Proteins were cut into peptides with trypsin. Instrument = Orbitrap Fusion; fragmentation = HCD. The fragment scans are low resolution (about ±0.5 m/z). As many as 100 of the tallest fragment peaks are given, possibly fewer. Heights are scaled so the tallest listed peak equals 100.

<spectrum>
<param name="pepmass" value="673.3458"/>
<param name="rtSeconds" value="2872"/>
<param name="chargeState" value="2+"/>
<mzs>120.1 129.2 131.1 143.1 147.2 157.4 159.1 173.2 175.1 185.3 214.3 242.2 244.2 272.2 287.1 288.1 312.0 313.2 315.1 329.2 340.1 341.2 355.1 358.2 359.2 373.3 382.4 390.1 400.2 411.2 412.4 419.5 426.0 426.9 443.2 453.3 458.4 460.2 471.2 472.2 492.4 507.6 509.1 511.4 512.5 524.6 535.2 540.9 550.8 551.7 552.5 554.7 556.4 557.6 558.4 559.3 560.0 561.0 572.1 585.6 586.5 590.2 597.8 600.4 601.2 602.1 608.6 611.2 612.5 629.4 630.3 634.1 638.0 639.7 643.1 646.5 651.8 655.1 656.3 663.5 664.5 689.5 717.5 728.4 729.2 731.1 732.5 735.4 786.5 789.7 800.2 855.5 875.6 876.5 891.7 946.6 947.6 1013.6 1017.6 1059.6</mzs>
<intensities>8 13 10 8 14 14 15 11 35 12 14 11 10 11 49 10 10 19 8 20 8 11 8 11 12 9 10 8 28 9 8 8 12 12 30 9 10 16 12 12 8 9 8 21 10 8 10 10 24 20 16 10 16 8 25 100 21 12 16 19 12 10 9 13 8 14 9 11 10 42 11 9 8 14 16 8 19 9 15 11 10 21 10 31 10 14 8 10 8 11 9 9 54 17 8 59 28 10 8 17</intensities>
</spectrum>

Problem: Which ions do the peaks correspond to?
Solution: y1+ 175.1, y3+ 329.2, y4+ 443.2, y5+ 558.4, y6+ 629.4, y7+ 728.4, y8+ 875.6, y9+ 946.6, y10+ 1059.6, b2+ 159.1, b3+ 287.1, b4+ 400.2, b5+ 471.2, b7+ 717.5, b10+ 1017.6, b5-H2O+ 453.3, b6-H2O+ 600.4, a2+ 131.1, imm. F 120.1, y6+ M+1 630.3, y7+ M+1 729.2, y8+ M+1 876.5, y9+ M+1 947.6

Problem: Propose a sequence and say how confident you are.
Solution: SAQIAFVADNPGR (99%)

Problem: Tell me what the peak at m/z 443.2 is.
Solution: The signal at m/z 443.2 is annotated y4+: the last 4 residues (NPGR), charge 1+.

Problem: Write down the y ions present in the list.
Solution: y1, y3, y4, y5, y6, y7, y8, y9 and y10.